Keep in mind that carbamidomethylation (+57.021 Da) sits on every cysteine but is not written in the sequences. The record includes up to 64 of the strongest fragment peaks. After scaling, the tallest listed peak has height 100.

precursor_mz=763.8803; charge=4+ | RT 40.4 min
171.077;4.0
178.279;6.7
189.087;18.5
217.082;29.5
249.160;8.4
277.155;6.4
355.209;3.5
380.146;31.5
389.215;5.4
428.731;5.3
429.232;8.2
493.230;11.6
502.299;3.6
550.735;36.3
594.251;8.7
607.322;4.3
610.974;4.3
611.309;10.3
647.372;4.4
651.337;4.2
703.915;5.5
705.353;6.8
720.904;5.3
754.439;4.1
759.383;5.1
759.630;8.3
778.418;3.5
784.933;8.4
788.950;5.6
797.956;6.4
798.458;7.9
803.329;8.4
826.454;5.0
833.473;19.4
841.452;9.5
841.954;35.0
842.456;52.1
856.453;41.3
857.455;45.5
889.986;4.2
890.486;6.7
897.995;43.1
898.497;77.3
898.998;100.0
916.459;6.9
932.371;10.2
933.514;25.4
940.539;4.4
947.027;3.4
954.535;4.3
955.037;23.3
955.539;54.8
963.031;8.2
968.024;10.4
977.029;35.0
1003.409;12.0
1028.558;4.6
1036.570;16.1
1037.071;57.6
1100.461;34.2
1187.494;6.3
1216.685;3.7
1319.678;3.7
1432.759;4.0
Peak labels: none made
Peptide matches: none found
Measured neutral mass: 3051.492 Da

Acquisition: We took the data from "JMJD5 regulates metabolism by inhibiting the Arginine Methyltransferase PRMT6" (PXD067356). Species listed for the study: Homo sapiens and Mus musculus. Experimental condition: genotype: JMJD5 wild type. The proteins had been digested by trypsin. Instrument: Orbitrap Fusion Lumos; fragmentation: HCD.